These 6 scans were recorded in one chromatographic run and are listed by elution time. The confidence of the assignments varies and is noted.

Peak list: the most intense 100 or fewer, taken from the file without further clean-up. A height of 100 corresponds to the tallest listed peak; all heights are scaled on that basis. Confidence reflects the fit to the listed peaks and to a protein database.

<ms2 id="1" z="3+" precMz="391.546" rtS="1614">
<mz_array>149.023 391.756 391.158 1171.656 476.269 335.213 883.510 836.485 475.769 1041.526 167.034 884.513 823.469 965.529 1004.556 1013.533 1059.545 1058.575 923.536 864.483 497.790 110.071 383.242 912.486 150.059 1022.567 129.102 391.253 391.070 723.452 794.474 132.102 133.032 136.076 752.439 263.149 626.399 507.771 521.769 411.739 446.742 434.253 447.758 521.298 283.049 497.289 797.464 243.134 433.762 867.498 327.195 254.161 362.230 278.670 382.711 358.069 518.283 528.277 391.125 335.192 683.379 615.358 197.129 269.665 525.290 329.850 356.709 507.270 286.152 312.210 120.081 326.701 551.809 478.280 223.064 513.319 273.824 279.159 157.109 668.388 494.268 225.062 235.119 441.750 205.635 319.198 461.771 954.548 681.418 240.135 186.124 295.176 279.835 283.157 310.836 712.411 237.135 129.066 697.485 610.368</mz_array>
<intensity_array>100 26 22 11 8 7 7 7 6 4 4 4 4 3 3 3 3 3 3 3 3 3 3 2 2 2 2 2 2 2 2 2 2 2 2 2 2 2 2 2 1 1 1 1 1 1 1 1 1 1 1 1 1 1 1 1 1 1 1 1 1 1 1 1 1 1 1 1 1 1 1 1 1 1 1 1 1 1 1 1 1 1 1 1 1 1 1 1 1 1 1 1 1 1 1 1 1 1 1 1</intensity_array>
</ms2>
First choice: RPRDKQMEL (90%)
Chemical formula: C48H85N17O15S | Bond coverage: 6 of 8 | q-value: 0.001 | Residues whose order the peaks leave open: R1-P2, Q6-M7
Marked peaks: 132.102 -> y1+; 205.635 -> b3++; 237.135 -> b2-NH3+; 243.134 -> y2-H2O+; 254.161 -> b2+; 263.149 -> b4++; 327.195 -> b5++; 382.711 -> b6-NH3++; 525.290 -> b4+; 912.486 -> b7+; 1013.533 -> a8+; 1041.526 -> b8+

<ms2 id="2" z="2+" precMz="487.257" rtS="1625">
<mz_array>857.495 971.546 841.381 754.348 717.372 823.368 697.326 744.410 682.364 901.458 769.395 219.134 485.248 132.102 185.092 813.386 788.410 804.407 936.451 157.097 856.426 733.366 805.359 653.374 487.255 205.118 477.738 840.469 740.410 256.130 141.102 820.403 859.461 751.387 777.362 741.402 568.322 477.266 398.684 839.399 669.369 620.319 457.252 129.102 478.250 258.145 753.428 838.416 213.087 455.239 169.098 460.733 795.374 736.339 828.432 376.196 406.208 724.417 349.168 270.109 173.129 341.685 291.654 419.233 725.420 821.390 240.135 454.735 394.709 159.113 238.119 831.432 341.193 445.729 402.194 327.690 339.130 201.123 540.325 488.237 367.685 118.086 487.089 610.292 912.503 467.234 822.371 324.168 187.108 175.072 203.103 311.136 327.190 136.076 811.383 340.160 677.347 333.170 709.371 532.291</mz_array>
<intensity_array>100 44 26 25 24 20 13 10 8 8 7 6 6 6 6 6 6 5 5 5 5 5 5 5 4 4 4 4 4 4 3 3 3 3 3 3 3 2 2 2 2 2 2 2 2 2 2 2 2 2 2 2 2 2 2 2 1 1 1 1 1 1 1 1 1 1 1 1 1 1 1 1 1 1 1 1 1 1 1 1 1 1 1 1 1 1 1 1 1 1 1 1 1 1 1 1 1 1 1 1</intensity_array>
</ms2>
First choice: SPRNLNSSV (90%)
Chemical formula: C39H68N14O15 | Bond coverage: 7 of 8 | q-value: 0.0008 | Residues whose order the peaks leave open: S1-P2
Marked peaks: 118.086 -> y1+; 157.097 -> a2+; 185.092 -> b2+; 187.108 -> y2-H2O+; 205.118 -> y2+; 324.168 -> b3-NH3+; 333.170 -> b6-NH3++; 341.193 -> b3+; 341.685 -> b6++; 376.196 -> b7-H2O++; 455.239 -> b4+; 478.250 -> prec-H2O++; 487.255 -> prec++; 540.325 -> a5+; 568.322 -> b5+; 682.364 -> b6+; 741.402 -> a7+; 751.387 -> b7-H2O+; 769.395 -> b7+; 828.432 -> a8+; 838.416 -> b8-H2O+; 839.399 -> b8-NH3+; 856.426 -> b8+

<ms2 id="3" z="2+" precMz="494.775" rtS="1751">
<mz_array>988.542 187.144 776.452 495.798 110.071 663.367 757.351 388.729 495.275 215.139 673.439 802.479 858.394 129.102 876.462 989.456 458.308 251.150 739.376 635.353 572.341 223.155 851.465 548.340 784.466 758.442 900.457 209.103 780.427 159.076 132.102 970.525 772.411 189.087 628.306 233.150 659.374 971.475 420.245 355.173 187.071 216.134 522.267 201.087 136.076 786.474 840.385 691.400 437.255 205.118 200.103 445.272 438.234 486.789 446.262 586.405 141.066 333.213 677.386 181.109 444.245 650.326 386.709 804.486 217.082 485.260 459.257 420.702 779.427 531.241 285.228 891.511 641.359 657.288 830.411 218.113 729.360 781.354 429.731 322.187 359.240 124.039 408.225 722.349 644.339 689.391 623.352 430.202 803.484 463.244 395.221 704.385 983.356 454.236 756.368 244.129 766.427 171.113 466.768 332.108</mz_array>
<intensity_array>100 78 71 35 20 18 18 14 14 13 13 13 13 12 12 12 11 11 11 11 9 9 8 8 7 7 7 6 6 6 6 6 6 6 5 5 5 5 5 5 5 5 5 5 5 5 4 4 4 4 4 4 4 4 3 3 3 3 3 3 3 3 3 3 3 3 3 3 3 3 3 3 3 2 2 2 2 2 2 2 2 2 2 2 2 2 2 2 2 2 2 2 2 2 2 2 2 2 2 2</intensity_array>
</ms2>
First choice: GEESKVARL (90%)
Chemical formula: C41H73N13O15 | Bond coverage: 6 of 8 | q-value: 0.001 | Residues whose order the peaks leave open: G1-E2, A7-R8
Marked peaks: 132.102 -> y1+; 159.076 -> a2+; 187.071 -> b2+; 359.240 -> y3+; 458.308 -> y4+; 531.241 -> b5+; 586.405 -> y5+; 673.439 -> y6+; 784.466 -> y7-H2O+; 802.479 -> y7+; 803.484 -> y7+ M+1; 988.542 -> prec+
Probable second peptide in the scan: HLAEALHQA/2 at m/z 495.26, with 218.113 -> y2+; 251.150 -> b2+; 322.187 -> b3+; 355.173 -> y3+; 522.267 -> b5+; 635.353 -> b6+; 739.376 -> y7+; 772.411 -> b7+

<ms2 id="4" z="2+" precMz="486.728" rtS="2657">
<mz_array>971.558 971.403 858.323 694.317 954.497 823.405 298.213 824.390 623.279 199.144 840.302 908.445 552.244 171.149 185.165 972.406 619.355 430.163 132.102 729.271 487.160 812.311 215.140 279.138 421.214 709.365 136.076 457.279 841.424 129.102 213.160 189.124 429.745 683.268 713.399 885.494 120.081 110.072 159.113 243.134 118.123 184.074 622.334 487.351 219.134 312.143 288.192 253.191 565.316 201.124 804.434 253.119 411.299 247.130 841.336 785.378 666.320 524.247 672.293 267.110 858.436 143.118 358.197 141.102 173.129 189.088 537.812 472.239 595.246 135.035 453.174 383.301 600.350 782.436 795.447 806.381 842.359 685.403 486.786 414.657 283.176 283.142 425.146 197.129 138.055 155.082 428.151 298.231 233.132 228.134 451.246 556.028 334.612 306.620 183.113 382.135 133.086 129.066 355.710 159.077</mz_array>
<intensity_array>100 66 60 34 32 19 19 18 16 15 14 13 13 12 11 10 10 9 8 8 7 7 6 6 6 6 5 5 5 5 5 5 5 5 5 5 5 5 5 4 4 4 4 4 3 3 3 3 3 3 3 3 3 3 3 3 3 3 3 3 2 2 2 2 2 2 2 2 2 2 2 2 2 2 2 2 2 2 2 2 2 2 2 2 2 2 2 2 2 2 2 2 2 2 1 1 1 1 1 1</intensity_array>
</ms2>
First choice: HEDAVAAM[+15.9949]L (90%)
Chemical formula: C40H65N11O15S | Bond coverage: 7 of 8 | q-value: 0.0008 | Residues whose order the peaks leave open: H1-E2
Marked peaks: 110.072 -> H immonium; 132.102 -> y1+; 215.140 -> y2-CH4SO+; 267.110 -> b2+; 279.138 -> y2+; 312.143 -> b6++; 382.135 -> b3+; 421.214 -> y4+; 453.174 -> b4+; 524.247 -> a5+; 552.244 -> b5+; 623.279 -> b6+; 666.320 -> a7+; 694.317 -> b7+

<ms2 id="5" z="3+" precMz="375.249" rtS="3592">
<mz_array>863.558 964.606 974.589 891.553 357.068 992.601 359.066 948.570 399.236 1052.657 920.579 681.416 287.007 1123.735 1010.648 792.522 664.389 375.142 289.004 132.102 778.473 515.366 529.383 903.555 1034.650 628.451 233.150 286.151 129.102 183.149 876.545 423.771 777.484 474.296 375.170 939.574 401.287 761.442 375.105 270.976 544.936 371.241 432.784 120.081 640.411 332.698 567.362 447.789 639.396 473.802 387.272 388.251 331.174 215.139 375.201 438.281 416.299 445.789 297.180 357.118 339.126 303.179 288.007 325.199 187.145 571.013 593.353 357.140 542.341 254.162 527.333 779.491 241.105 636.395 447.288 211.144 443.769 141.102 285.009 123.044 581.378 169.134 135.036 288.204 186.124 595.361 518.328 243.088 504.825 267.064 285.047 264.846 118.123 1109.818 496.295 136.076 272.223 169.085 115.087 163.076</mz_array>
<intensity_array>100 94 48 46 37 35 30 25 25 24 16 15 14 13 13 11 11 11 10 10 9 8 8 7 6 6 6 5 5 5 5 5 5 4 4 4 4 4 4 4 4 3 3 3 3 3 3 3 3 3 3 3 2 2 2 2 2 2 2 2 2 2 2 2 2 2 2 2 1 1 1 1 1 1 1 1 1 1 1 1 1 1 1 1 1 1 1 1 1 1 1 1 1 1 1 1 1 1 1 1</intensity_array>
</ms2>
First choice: LPRELKIRV (80%) or LPRELKRIV (5%) or other (15%)
The peaks leave doubt about the order of one residue pair.
Marked peaks for the leading candidate: 183.149 -> a2+; 211.144 -> b2+; 387.272 -> y3+; 515.366 -> y4+; 628.451 -> y5+; 1010.648 -> y8+; 1123.735 -> prec+

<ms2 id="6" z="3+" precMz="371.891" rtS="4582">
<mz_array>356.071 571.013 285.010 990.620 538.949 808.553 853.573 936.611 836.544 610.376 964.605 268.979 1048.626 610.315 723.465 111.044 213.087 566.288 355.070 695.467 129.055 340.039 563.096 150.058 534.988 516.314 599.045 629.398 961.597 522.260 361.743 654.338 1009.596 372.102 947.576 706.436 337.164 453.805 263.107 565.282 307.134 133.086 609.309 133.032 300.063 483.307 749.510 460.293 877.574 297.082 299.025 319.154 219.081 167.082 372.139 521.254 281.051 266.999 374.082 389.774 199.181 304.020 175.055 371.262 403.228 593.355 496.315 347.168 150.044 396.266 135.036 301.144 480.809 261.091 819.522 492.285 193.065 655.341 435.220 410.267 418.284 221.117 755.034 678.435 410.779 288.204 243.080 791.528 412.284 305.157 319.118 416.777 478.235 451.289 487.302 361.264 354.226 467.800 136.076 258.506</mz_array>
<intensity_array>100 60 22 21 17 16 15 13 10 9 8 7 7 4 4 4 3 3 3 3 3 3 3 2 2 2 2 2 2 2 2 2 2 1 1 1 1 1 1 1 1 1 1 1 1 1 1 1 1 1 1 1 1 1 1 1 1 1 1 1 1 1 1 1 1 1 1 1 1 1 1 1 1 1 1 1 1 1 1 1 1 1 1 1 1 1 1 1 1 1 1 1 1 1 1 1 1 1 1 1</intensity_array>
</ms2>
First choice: SPRLRLLQM (90%)
Chemical formula: C48H88N16O12S | Bond coverage: 4 of 8 | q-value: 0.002 | Residues whose order the peaks leave open: S1-R5
Marked peaks: 150.058 -> y1+; 167.082 -> b2-H2O+; 261.091 -> y2-NH3+; 410.267 -> b7-NH3++; 593.355 -> b5-NH3+; 610.376 -> b5+; 695.467 -> a6+; 706.436 -> b6-NH3+; 723.465 -> b6+; 808.553 -> a7+; 819.522 -> b7-NH3+; 836.544 -> b7+; 936.611 -> a8+; 947.576 -> b8-NH3+; 964.605 -> b8+; 1009.596 -> y8-NH3+

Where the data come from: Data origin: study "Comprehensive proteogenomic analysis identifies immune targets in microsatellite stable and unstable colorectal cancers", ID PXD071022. Taxonomy: Homo sapiens. Sample conditions: material: primary tumor tissue (colon); clinical group: colorectal adenocarcinoma; extract: HLA class I peptides (W6/32 immunoprecipitation). Keep in mind that nobody digested this sample with a protease before measuring it. Spectrometer: Orbitrap Ascend.